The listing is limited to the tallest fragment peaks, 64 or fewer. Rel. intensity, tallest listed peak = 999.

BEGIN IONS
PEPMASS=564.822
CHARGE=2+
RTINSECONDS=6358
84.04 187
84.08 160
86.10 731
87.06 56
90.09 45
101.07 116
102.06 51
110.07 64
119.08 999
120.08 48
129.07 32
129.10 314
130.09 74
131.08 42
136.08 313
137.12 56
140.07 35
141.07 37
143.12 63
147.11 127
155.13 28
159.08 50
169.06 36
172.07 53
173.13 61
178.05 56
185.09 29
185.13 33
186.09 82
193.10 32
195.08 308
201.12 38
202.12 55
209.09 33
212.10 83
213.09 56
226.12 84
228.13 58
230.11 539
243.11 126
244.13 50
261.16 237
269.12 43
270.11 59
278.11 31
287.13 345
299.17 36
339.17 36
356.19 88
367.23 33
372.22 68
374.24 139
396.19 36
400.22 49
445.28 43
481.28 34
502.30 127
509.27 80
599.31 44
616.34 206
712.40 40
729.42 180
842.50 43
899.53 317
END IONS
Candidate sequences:
1. TQGLINGALNK | 0.99
Modified residues: none; Molecular formula: C48H85N15O16; Intensity explained: 64%; Source protein: Filamin A-interacting protein 1-like (FILIP1L, Q4L180); Location: 1092-1102; Organism: Homo sapiens
What each peak is:
84.04	imm(Q-NH3)
84.08	imm(K-NH3)
86.10	imm(L/I)
87.06	imm(N)
101.07	imm(Q)
129.07	GA internal
129.10	y1-H2O
130.09	y1-NH3
147.11	y1
172.07	NG internal
185.13	AL internal
186.09	QG internal
202.12	a2
212.10	b2-H2O
213.09	b2-NH3
228.13	IN internal
230.11	b2
243.11	NGA internal
244.13	y2-NH3
261.16	y2
269.12	b3-H2O
270.11	b3-NH3
287.13	b3
299.17	QGL internal
356.19	INGA internal
372.22	a4
374.24	y3
400.22	b4
445.28	y4
502.30	y5
599.31	y6-NH3
616.34	y6
712.40	y7-NH3
729.42	y7
842.50	y8
899.53	y9

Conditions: Sample species: Homo sapiens. Recorded for this sample: material: eutopic endometrial stromal cells; clinical group: control (no endometriosis); method: SILAC spike-in standard, Q Exactive LC-MS/MS. Proteins were cut into peptides with trypsin. Precursors were fragmented using HCD.